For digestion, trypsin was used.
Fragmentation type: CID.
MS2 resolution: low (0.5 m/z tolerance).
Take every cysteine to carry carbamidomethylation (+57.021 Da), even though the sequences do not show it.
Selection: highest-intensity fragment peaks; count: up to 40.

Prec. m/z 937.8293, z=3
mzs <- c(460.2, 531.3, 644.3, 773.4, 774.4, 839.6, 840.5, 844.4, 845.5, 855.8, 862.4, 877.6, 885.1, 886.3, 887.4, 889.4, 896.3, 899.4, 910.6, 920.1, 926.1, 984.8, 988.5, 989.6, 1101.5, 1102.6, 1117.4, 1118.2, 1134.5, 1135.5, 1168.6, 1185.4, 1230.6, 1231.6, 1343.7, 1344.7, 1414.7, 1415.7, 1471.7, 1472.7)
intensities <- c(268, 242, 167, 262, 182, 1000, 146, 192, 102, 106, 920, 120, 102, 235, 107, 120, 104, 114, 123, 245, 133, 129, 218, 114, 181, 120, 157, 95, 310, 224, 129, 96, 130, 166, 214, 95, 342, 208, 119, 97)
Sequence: FADLFNANQLPPLLNEGIMDPQILK
Certainty: 0.60
Observed mass: 2810.466 Da
Assigned peaks:
y7+ 844.4
y15++ 839.6
y16++ 896.3
b10+ 1134.5
b11+ 1231.6
b16++ 899.4
b18++ 984.8
b10-NH3+ 1117.4
y7+ M+1 845.5
b10-NH3+ M+1 1118.2
b10+ M+1 1135.5